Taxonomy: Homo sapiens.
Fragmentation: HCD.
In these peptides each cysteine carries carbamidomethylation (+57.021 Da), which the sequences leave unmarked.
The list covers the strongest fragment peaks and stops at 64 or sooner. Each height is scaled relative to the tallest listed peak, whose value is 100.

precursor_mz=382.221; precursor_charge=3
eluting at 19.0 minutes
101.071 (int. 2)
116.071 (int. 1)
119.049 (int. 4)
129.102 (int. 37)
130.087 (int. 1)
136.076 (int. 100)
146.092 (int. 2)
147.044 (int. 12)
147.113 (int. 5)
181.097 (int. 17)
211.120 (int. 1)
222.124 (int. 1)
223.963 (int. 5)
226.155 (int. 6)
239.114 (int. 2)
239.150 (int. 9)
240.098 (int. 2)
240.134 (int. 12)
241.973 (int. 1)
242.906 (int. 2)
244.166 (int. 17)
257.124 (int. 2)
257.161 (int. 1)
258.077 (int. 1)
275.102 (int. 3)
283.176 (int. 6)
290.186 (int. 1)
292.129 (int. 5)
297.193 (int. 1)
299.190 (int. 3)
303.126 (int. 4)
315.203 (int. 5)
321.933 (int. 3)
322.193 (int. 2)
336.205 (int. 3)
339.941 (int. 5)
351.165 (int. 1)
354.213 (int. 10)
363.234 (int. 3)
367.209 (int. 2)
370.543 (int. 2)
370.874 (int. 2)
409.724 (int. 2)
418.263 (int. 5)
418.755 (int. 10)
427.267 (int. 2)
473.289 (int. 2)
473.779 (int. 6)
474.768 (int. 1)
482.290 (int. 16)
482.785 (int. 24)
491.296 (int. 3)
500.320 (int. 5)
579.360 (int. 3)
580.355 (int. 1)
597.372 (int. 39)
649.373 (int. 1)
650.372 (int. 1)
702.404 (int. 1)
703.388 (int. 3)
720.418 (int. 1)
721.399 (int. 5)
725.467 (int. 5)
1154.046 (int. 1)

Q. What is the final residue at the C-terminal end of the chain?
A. Lysine, i.e. K.

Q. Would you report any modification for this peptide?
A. No, none to report.

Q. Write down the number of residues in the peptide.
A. The peptide has 10 residues.

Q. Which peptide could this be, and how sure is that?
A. YQQKPGKAPK (near certain)

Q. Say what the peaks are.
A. 147.11 (y1+) | 244.17 (y2+) | 315.20 (y3+) | 500.32 (y5+) | 597.37 (y6+) | 299.19 (y6++) | 725.47 (y7+) | 363.23 (y7++) | 427.27 (y8++) | 491.30 (y9++) | 292.13 (b2+) | 129.10 (y1-H2O+) | 130.09 (y1-NH3+) | 226.16 (y2-H2O+) | 297.19 (y3-H2O+) | 418.76 (y8-NH3++) | 482.79 (y9-NH3++) | 275.10 (b2-NH3+) | 257.12 (QQ internal) | 257.16 (QK internal) | 283.18 (KPG internal) | 354.21 (QKP internal) | 101.07 (imm Q) | 136.08 (imm Y)

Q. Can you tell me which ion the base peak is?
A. Ion imm Y is the peak at m/z 136.076: the immonium ion of tyrosine.

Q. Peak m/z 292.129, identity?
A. The peak at m/z 292.129 is b2+: the first 2 residues (YQ), charge 1+.